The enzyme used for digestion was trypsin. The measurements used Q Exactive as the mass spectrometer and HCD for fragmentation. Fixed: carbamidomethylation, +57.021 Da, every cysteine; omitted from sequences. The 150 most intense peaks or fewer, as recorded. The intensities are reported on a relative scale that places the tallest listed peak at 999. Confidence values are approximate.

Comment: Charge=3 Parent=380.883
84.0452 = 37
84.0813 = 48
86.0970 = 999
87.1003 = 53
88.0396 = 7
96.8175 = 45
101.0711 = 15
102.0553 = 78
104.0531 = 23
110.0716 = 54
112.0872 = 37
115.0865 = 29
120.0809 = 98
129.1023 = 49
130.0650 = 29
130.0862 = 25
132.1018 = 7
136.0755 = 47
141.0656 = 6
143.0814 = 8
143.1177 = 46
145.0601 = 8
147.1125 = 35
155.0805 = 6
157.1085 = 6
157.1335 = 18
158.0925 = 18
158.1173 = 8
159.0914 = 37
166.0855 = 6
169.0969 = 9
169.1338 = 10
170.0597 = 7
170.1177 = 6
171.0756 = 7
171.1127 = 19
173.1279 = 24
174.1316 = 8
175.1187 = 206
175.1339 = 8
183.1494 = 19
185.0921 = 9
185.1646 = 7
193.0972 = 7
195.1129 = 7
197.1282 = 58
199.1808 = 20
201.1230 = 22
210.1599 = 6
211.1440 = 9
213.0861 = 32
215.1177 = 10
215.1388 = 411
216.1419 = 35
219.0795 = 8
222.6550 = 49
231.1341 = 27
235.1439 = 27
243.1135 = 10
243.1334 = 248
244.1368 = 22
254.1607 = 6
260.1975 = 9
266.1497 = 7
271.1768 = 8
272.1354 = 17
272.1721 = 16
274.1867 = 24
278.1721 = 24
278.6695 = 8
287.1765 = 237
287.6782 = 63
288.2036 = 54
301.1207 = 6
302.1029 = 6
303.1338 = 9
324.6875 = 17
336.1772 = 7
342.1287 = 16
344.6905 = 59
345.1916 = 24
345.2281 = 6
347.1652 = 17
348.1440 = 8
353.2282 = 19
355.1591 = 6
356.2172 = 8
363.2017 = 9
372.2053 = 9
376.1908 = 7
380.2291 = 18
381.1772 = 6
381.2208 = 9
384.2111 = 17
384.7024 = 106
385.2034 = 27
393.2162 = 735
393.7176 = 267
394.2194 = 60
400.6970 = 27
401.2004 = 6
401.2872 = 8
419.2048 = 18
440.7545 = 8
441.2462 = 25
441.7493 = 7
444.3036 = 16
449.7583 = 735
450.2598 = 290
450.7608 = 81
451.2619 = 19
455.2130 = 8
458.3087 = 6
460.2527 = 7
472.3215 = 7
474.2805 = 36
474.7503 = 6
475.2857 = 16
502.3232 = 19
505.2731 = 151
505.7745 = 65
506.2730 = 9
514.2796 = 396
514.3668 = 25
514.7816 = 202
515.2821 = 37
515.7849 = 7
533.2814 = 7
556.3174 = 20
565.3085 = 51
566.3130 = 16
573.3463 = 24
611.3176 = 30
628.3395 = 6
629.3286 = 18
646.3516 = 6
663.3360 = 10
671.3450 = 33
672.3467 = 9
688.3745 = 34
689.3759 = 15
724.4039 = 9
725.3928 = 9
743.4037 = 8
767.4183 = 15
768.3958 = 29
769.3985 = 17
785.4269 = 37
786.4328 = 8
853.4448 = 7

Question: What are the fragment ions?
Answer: 175.1187 [y1]; 444.3036 [y3]; 222.6550 [y3^2+]; 573.3463 [y4]; 287.1765 [y4^2+]; 688.3745 [y5]; 344.6905 [y5^2+]; 785.4269 [y6]; 393.2162 [y6^2+]; 449.7583 [y7^2+]; 514.2796 [y8^2+]; 243.1334 [b2]; 356.2172 [b3]; 157.1085 [y1-18]; 158.0925 [y1-17]; 556.3174 [y4-17]; 278.1721 [y4-18^2+]; 671.3450 [y5-17]; 336.1772 [y5-17^2+]; 767.4183 [y6-18]; 768.3958 [y6-17]; 384.2111 [y6-18^2+]; 384.7024 [y6-17^2+]; 440.7545 [y7-18^2+]; 441.2462 [y7-17^2+]; 505.2731 [y8-18^2+]; 215.1388 [a2]; 183.1494 [LP-28 internal]; 185.0921 [PD-28 internal]; 211.1440 [LP internal]; 213.0861 [PD internal]; 342.1287 [PDE internal]; 455.2130 [ELPD internal]; 611.3176 [PDELR internal]; 84.0452 [imm. E-18]; 86.0970 [imm. L/I]; 88.0396 [imm. D]; 102.0553 [imm. E]; 112.0872 [imm. R-17]; 87.1003 [imm. L/I 13C]; 216.1419 [a2 13C]; 244.1368 [b2 13C]; 287.6782 [y4^2+ 13C]; 345.1916 [y5^2+ 13C]; 385.2034 [y6-17^2+ 13C]; 393.7176 [y6^2+ 13C]; 394.2194 [y6^2+ 13C2]; 441.7493 [y7-17^2+ 13C]; 450.2598 [y7^2+ 13C]; 450.7608 [y7^2+ 13C2]; 451.2619 [y7^2+ 13C3]; 505.7745 [y8-18^2+ 13C]; 506.2730 [y8-18^2+ 13C2]; 514.7816 [y8^2+ 13C]; 515.2821 [y8^2+ 13C2]; 515.7849 [y8^2+ 13C3]; 672.3467 [y5-17 13C]; 689.3759 [y5 13C]; 769.3985 [y6-17 13C]; 786.4328 [y6 13C]

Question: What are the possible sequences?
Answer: LELPDELRR
P(correct): 0.99

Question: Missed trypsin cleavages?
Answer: Missed cleavages: 1; C-terminal to R8.

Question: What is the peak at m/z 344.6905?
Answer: What appears at m/z 344.6905 is y5^2+, namely the last 5 residues (DELRR), charge 2+.

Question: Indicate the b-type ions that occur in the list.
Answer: b2 and b3.

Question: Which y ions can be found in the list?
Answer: y1, y3, y4, y5, y6, y7 and y8.